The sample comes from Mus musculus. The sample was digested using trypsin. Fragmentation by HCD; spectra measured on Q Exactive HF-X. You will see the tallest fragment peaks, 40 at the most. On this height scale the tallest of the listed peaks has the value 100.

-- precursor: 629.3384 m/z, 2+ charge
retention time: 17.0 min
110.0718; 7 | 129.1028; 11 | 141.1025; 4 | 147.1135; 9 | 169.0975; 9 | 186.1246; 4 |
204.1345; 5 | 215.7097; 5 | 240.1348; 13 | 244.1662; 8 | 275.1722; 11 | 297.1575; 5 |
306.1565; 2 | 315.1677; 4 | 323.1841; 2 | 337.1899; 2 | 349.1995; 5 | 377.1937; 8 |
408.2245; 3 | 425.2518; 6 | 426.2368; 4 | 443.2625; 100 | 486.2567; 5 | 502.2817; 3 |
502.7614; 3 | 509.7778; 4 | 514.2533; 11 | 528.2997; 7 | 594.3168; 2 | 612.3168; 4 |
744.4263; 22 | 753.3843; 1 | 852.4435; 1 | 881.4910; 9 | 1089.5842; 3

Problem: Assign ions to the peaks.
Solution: y1 (147.1135), y8 (744.4263), y9 (881.4910), y10^2+ (509.7778), y11 (1089.5842), b2 (169.0975), b3 (240.1348), b4 (377.1937), b5 (514.2533), b6^2+ (306.1565), b8 (753.3843), b9 (852.4435), y1-18 (129.1028), a2 (141.1025), a4 (349.1995), a5 (486.2567), int(PAAVS) (426.2368), immonium H (110.0718)

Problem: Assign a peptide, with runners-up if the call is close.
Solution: APAHHPAAVSTAK
Confidence in the match: 99%

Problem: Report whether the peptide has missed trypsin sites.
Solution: Count: 0.